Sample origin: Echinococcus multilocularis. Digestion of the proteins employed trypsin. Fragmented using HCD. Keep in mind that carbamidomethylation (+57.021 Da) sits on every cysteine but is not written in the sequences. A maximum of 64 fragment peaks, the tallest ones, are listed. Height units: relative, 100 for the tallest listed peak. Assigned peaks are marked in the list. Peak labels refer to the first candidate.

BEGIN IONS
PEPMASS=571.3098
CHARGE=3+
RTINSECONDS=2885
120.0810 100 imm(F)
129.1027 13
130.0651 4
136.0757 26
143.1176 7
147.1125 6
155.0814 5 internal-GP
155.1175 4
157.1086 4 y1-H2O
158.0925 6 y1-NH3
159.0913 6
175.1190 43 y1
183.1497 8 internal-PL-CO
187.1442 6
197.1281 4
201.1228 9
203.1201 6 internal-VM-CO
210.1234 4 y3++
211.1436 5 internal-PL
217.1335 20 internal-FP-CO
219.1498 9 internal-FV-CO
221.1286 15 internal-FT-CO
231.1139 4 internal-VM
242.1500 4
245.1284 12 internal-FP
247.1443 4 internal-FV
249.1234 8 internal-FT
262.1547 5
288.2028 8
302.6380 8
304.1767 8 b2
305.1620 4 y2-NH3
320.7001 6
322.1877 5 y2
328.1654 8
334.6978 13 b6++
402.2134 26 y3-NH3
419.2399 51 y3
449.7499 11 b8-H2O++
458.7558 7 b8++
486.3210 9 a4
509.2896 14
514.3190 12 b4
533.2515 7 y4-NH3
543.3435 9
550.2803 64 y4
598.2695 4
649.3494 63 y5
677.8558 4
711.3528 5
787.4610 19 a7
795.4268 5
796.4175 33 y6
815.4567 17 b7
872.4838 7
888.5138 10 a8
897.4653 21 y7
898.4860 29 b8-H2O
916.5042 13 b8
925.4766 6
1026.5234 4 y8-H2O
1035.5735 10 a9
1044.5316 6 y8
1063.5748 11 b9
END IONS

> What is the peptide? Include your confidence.
RFPLGPFTFVMPFR, 0.99